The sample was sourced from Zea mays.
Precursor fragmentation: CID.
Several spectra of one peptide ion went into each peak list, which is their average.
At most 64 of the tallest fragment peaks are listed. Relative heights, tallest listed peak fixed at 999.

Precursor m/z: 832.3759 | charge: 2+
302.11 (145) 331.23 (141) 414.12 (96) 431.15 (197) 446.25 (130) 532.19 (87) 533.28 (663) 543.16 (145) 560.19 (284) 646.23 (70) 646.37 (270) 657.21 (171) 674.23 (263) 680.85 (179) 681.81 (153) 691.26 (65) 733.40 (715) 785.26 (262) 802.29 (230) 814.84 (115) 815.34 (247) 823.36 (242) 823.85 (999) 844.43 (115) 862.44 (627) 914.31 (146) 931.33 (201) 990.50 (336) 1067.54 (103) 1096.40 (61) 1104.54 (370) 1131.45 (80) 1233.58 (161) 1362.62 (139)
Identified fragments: 331.23 y_3 +ALK, 446.25 y_4 +D, 533.28 y_5 +S, 646.37 y_6 +I, 733.40 y_7 +S, 862.44 y_8 +E, 990.50 y_9 +Q, 1104.54 y_10 +N, 1233.58 y_11 +E, 1362.62 y_12 +E, 681.81 y_12^2+, 302.11 b_2 +WD, 431.15 b_3 +E, 560.19 b_4 +E, 674.23 b_5 +N, 802.29 b_6 +Q, 931.33 b_7 +E, 1131.45 b_9 +SI, 844.43 y_8-18, 657.21 b_5-17, 785.26 b_6-17, 914.31 b_7-17, 532.19 a_4, 646.23 a_5, 823.36 parent-18^2+, 823.85 parent-17^2+
Match: WDEENQESISDALK (99%)
PTMs: none | Calculated mass: 1662.7373 Da | Share of listed intensity explained: 88% | Bond coverage: 10 of 13 | Order taken from the database: W1-D2, A12-K14